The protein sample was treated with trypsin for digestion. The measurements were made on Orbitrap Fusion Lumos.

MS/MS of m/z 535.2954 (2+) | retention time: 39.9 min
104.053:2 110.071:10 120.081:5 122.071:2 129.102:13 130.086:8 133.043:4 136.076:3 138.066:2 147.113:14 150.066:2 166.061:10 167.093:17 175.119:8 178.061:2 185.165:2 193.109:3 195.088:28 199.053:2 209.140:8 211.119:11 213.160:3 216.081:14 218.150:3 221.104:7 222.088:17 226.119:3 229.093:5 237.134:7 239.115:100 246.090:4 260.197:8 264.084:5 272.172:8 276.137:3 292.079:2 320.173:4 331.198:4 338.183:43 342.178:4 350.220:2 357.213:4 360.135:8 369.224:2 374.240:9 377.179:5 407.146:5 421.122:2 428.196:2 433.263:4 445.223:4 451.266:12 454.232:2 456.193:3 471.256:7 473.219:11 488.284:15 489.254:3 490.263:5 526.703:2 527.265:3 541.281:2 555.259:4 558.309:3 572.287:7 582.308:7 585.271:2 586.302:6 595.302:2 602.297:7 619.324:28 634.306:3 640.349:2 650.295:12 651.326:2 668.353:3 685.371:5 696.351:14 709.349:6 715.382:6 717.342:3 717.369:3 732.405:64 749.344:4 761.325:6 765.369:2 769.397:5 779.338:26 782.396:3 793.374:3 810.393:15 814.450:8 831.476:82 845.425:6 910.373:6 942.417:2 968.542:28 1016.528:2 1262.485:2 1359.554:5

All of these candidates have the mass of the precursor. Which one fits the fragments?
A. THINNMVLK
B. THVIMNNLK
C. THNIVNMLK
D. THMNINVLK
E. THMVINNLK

The answer is B. Matched b and y ions per candidate: 6 for A, 14 for B, 6 for C, 6 for D and 10 for E.

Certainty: 99%
Peaks accounted for: 147.113 = y1 +K, 260.197 = y2 +L, 374.240 = y3 +N, 488.284 = y4 +N, 619.324 = y5 +M, 732.405 = y6 +I, 831.476 = y7 +V, 968.542 = y8 +H, 239.115 = b2 +TH, 338.183 = b3 +V, 451.266 = b4 +I, 582.308 = b5 +M, 696.351 = b6 +N, 810.393 = b7 +N, 129.102 = y1-H2O, 130.086 = y1-NH3, 357.213 = y3-NH3, 471.256 = y4-NH3, 602.297 = y5-NH3, 715.382 = y6-NH3, 814.450 = y7-NH3, 221.104 = b2-H2O, 320.173 = b3-H2O, 793.374 = b7-NH3, 211.119 = a2, 668.353 = a6, 782.396 = a7, 185.165 = int(VI-CO), 209.140 = int(HV-CO), 213.160 = int(VI), 229.093 = int(NN), 237.134 = int(HV), 246.090 = int(MN), 342.178 = int(NNL), 350.220 = int(HVI), 360.135 = int(MNN), 473.219 = int(IMNN), 104.053 = M immonium, 110.071 = H immonium